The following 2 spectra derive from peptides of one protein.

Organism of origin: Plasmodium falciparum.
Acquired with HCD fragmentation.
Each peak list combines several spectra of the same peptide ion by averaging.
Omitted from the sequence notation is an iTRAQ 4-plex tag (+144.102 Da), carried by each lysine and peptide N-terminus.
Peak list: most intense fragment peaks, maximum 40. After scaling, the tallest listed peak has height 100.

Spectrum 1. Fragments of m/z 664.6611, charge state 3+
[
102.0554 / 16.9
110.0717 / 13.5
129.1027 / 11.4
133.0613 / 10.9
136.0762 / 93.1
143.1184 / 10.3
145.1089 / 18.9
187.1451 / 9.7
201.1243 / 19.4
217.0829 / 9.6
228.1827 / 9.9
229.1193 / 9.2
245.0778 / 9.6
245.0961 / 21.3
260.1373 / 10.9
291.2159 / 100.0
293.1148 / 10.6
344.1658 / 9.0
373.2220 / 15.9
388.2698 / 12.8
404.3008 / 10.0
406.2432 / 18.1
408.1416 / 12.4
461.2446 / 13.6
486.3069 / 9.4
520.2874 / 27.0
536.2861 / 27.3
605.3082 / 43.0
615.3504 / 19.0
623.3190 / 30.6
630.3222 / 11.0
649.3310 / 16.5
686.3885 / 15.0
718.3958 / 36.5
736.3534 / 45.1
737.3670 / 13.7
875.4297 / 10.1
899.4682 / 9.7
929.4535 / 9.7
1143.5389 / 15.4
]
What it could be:
- DLYSLYEDISENDK [0.99]
Labelled peaks: 291.2159 y1 +K | 406.2432 y2 +D | 520.2874 y3 +N | 649.3310 y4 +E | 260.1373 b1 +D | 373.2220 b2 +L | 536.2861 b3 +Y | 623.3190 b4 +S | 899.4682 b6 +LY | 1143.5389 b8 +ED | 605.3082 b4-H2O | 718.3958 b5-H2O | 201.1243 internal-SL | 217.0829 internal-SE | 229.1193 internal-DI | 245.0778 internal-ED | 293.1148 internal-YE | 408.1416 internal-YED | 102.0554 immonium E | 136.0762 immonium Y | 145.1089 tag ion

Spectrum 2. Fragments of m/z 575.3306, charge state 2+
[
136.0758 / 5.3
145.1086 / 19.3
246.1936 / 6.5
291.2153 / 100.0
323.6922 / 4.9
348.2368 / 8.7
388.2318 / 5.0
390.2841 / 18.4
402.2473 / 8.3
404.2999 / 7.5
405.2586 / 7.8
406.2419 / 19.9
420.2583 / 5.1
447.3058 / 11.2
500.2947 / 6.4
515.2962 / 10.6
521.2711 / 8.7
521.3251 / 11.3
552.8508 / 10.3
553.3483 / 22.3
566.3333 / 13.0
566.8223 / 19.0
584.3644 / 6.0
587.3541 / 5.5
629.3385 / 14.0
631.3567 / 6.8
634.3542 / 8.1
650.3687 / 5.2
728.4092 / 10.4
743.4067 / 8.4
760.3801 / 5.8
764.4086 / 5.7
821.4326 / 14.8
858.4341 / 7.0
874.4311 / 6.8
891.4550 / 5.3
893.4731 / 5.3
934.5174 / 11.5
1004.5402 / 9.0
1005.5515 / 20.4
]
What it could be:
- ALGNEMVK [0.99]
Labelled peaks: 291.2153 y1 +K | 390.2841 y2 +V | 521.3251 y3 +M | 650.3687 y4 +E | 764.4086 y5 +N | 821.4326 y6 +G | 934.5174 y7 +L | 500.2947 b4 | 629.3385 b5 +E | 760.3801 b6 +M | 566.8223 precursor-NH3++ | 145.1086 tag ion

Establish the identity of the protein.
Putative E3 ubiquitin-protein ligase protein PFF1365c (PFF1365c, C6KTB7).